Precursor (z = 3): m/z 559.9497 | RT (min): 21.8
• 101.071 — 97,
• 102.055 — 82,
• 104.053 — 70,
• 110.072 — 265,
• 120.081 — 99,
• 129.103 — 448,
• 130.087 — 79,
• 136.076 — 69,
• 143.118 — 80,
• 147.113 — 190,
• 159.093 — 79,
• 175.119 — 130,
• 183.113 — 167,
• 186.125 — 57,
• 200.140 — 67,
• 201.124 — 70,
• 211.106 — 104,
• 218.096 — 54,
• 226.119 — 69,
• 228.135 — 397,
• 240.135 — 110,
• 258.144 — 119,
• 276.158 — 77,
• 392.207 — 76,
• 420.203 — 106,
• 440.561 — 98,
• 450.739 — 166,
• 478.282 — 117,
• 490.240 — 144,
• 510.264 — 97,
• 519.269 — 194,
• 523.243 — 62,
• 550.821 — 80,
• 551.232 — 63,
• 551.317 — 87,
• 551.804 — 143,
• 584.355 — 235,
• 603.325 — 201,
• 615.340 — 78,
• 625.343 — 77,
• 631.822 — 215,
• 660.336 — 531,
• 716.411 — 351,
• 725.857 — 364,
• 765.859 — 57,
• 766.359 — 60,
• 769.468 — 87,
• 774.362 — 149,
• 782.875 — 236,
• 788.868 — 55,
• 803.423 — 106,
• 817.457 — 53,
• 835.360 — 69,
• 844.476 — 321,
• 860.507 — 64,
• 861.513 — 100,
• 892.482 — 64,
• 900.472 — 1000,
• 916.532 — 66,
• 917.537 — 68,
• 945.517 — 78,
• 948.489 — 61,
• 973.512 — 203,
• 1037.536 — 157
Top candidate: LNMGPQHPSTHGVFR - 99%
Mods: none
Molecular formula: C73H112N24O20S
Matched intensity: 52%
Cleavages seen: 10 of 14
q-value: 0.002
Cleavage: one end was not made by the enzyme
Identified fragments:
• 101.071 — 97 (immonium Q),
• 102.055 — 82 (?),
• 104.053 — 70 (immonium M),
• 110.072 — 265 (immonium H),
• 120.081 — 99 (immonium F),
• 129.103 — 448 (?),
• 130.087 — 79 (?),
• 136.076 — 69 (?),
• 143.118 — 80 (?),
• 147.113 — 190 (?),
• 159.093 — 79 (?),
• 175.119 — 130 (y1),
• 183.113 — 167 (?),
• 186.125 — 57 (?),
• 200.140 — 67 (a2),
• 201.124 — 70 (?),
• 211.106 — 104 (b2-NH3),
• 218.096 — 54 (?),
• 226.119 — 69 (int PQ),
• 228.135 — 397 (b2),
• 240.135 — 110 (?),
• 258.144 — 119 (?),
• 276.158 — 77 (?),
• 392.207 — 76 (?),
• 420.203 — 106 (int GPQH),
• 440.561 — 98 (y12 3+),
• 450.739 — 166 (y8 2+),
• 478.282 — 117 (y4),
• 490.240 — 144 (?),
• 510.264 — 97 (y9-H2O 2+),
• 519.269 — 194 (y9 2+),
• 523.243 — 62 (b10-H2O 2+),
• 550.821 — 80 (?),
• 551.232 — 63 (?),
• 551.317 — 87 (?),
• 551.804 — 143 (?),
• 584.355 — 235 (?),
• 603.325 — 201 (?),
• 615.340 — 78 (y5),
• 625.343 — 77 (?),
• 631.822 — 215 (y11 2+),
• 660.336 — 531 (y12 2+),
• 716.411 — 351 (?),
• 725.857 — 364 (y13 2+),
• 765.859 — 57 (?),
• 766.359 — 60 (?),
• 769.468 — 87 (?),
• 774.362 — 149 (y14-NH3 2+),
• 782.875 — 236 (y14 2+),
• 788.868 — 55 (?),
• 803.423 — 106 (y7),
• 817.457 — 53 (?),
• 835.360 — 69 (?),
• 844.476 — 321 (?),
• 860.507 — 64 (?),
• 861.513 — 100 (?),
• 892.482 — 64 (?),
• 900.472 — 1000 (y8),
• 916.532 — 66 (?),
• 917.537 — 68 (?),
• 945.517 — 78 (?),
• 948.489 — 61 (?),
• 973.512 — 203 (?),
• 1037.536 — 157 (y9)

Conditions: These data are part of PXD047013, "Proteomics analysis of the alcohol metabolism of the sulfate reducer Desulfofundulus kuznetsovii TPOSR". Sample organism: Desulfofundulus sp. TPOSR. The protease here was trypsin. The spectra come from Orbitrap Exploris 480, and fragmentation was by HCD.